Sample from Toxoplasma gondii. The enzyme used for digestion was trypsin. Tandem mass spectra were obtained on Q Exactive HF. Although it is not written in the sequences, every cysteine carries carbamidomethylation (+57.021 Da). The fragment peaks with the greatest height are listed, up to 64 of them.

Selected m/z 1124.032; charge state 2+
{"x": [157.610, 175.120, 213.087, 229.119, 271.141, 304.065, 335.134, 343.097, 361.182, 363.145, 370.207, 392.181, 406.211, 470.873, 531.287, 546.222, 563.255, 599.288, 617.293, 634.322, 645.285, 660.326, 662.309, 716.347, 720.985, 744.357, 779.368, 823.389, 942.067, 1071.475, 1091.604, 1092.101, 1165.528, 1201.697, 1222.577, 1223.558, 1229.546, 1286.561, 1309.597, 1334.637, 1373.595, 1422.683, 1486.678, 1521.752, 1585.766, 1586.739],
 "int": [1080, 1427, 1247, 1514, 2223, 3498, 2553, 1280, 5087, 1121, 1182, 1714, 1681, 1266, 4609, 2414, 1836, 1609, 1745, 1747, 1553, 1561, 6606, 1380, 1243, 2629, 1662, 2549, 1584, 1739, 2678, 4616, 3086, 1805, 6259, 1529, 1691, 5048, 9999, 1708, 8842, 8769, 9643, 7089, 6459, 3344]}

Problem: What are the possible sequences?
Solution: DLYGNVVLSGGTTM(+15.99)YEGIGER
Assignment confidence: confident, 99%

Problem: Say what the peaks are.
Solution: y1+ (175.120), b2+ (229.119), int GNV (271.141), int YGN (335.134), y3+ (361.182), int GNVV (370.207), b3+ (392.181), y5+ (531.287), b5-NH3+ (546.222), b5+ (563.255), a6+ (634.322), b6-NH3+ (645.285), y6+ (660.326), b6+ (662.309), b7-NH3+ (744.357), y7+ (823.389), y9+ (1071.475), y11+ (1229.546), y12+ (1286.561), y13-CH4SO+ (1309.597), y13+ (1373.595), y14-CH4SO+ (1422.683), y14+ (1486.678), y15-CH4SO+ (1521.752), y15+ (1585.766)